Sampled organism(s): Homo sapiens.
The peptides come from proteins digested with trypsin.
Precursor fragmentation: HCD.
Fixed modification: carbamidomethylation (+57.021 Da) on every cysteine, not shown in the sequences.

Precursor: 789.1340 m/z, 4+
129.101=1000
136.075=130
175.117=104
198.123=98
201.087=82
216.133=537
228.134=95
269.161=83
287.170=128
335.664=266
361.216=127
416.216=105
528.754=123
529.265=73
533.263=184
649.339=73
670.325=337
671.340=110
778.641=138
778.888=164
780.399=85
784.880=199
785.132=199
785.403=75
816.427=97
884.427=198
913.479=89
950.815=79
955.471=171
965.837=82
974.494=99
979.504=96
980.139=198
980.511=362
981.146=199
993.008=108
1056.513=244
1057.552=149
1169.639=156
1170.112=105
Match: SKAEAESLYQSKYEELQITAGR[Deamidated]HGDSVR
Est. probability: 0.90
Share of listed intensity explained: 57%
Protein: Keratin, type II cytoskeletal 1 (KRT1, P04264)
Species: Homo sapiens
Neutral mass: 3152.507 Da
Residues whose order the peaks leave open: S1-K2, A5-S11, K12-L16, Q17-I18, G21-R22, G24-D25, S26-V27
Peak assignments: {"b2": 216.133, "y17++": 980.511, "y6": 670.325, "y6++": 335.664, "y10": 1056.513, "prec-NH3++++": 784.880, "prec-NH3++++ iso1": 785.132, "y8": 884.427, "y26+++": 980.139, "y5": 533.263, "y9": 955.471, "immonium Y": 136.075, "b3": 287.170, "y3": 361.216, "y10++": 528.754, "b4": 416.216, "y1": 175.117, "b2-H2O": 198.123, "b3-H2O": 269.161, "int(AE)": 201.087, "y12++": 649.339}